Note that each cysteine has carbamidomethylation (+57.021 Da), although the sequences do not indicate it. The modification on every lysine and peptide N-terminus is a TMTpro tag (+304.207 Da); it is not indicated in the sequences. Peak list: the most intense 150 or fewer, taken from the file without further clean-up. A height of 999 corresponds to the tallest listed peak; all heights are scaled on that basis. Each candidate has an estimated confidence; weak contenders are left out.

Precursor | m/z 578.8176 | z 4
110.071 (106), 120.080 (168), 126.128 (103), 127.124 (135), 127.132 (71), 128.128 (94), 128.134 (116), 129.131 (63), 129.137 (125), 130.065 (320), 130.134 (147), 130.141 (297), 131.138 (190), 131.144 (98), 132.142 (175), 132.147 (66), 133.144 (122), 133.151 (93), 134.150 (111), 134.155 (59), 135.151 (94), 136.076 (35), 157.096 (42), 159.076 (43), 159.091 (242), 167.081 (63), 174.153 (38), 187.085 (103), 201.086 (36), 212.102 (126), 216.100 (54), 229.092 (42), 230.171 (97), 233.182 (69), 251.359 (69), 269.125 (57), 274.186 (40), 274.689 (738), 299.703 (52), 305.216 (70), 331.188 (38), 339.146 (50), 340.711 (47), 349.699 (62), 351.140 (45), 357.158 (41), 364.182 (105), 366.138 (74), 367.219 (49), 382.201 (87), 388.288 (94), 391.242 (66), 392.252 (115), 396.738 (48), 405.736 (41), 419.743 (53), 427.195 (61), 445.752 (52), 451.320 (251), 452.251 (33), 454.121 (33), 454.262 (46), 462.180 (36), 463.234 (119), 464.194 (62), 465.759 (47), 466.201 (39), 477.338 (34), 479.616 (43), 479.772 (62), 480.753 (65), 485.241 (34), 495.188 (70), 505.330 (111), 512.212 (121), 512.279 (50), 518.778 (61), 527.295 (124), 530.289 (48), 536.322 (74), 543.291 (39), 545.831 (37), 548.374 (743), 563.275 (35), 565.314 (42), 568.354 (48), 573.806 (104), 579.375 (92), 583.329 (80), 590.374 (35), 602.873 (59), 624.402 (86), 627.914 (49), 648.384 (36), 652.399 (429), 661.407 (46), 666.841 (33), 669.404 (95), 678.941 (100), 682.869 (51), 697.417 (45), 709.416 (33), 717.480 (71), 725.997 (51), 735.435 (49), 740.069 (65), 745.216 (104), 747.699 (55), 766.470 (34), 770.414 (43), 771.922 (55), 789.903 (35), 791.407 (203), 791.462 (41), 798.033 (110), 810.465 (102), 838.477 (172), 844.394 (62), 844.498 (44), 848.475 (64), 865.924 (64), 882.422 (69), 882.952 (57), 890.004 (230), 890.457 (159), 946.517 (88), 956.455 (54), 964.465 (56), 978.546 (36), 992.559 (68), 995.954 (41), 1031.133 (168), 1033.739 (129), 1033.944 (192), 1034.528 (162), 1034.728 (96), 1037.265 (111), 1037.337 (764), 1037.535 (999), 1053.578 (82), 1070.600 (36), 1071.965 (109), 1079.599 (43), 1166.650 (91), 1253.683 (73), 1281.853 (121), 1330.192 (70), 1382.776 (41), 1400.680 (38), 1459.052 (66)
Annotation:
451.32  y1 +K
548.37  y2 +P
274.69  y2(2+)
791.46  y5 +GGE
848.48  y6 +G
530.29  y8(2+) +PN
573.81  y9(2+) +S
505.33  b2 +SI
652.40  b3 +F
838.48  b4 +W
1053.58  b6 +TN
1166.65  b7 +L
1253.68  b8 +S
477.34  a2
624.40  a3
229.09  internal NGG
269.13  internal PNG
512.21  internal PNGGGE
120.08  immonium F
159.09  immonium W
305.22  whole tag
126.13  reporter ion
127.12  reporter ion
127.13  reporter ion
128.13  reporter ion
128.13  reporter ion
129.13  reporter ion
129.14  reporter ion
130.13  reporter ion
130.14  reporter ion
131.14  reporter ion
131.14  reporter ion
132.14  reporter ion
132.15  reporter ion
133.14  reporter ion
133.15  reporter ion
134.15  reporter ion
134.16  reporter ion
135.15  reporter ion
Best candidate: SIFWTNLSPNGGGEPK, probability 0.99
Formula: C93[13C]14H164N22[15N]4O30; Monoisotopic mass: 2311.2458 Da; Mass error: -1.9 ppm; Explained intensity: 38%; Bonds covered: 10 of 15; Protein: Superoxide dismutase [Mn], mitochondrial (SOD2, P04179); Neutral mass: 2311.241 Da; Termini: one end was not made by the enzyme; Stretches of unproven order: S1-I2, T5-N6, P9-N10, G12-E14

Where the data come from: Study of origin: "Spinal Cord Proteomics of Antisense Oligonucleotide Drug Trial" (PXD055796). The sample derives from Homo sapiens. Recorded for this sample: run type: fraction series; material: spinal cord tissue; extract: high-pH reversed-phase peptide fraction; fraction: 24. Digest: trypsin. Spectra from Orbitrap Astral, fragmentation method HCD.